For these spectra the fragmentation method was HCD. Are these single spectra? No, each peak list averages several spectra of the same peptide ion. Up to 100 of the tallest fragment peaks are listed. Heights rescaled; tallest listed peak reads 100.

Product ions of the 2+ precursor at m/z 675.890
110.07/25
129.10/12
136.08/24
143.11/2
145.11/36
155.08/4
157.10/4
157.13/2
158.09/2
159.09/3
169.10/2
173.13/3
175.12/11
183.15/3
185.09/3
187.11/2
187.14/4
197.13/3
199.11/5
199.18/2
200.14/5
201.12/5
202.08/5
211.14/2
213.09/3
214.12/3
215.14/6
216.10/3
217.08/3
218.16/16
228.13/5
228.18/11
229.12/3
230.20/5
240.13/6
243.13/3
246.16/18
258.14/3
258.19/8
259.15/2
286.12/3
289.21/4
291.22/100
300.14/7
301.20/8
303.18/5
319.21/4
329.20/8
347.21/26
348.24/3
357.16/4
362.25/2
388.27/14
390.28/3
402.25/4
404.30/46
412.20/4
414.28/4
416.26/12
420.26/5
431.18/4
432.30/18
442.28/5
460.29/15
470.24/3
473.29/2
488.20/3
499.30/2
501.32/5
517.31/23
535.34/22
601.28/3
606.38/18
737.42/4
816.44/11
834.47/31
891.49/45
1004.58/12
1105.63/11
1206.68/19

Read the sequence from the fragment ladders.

The precursor, m/z 675.890 with charge state 2+, has neutral mass 1349.765 Da.

Reading from the C-terminal end, the y series starts at water plus a proton (19.018):
y1 291.22: +272.20 = K(+144.10)
y2 404.30: +113.08 = L/I
y3 535.34: +131.04 = M
y4 606.38: +71.04 = A
y5 737.42: +131.04 = M
y6 834.47: +97.05 = P
y7 891.49: +57.02 = G
y8 1004.58: +113.09 = L/I
y9 1105.63: +101.05 = T
The last y ion falls 245.14 short of MH+, which corresponds to T with the terminal +144.10

b series, N-terminal residue first, counted from a proton (1.007):
b1 246.16: +245.15 = T with the terminal +144.10
b2 347.21: +101.05 = T
b3 460.29: +113.08 = L/I
b4 517.31: +57.02 = G
b 816.44: +299.13 = residues left unassigned
From the last b ion to the whole peptide (MH+ - H2O): 516.32 = residues left unassigned

Match: (+144.10)-TTLGPMAMLK(+144.10), calculated mass 1349.765 Da. Telling L from I takes more than these masses.

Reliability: 99%
Fragment ions: 291.22 -> y(1); 404.30 -> y(2); 535.34 -> y(3); 606.38 -> y(4); 737.42 -> y(5); 834.47 -> y(6); 891.49 -> y(7); 1004.58 -> y(8); 1105.63 -> y(9); 246.16 -> b(1); 347.21 -> b(2); 460.29 -> b(3); 517.31 -> b(4); 816.44 -> b(7); 329.20 -> b(2)-H2O; 442.28 -> b(3)-H2O; 499.30 -> b(4)-H2O; 218.16 -> a(1); 319.21 -> a(2); 432.30 -> a(3); 155.08 -> internal-GP; 187.14 -> internal-TL-CO; 197.13 -> internal-TL-H2O; 215.14 -> internal-TL; 286.12 -> internal-GPM; 300.14 -> internal-PMA; 357.16 -> internal-GPMA; 431.18 -> internal-PMAM; 145.11 -> whole tag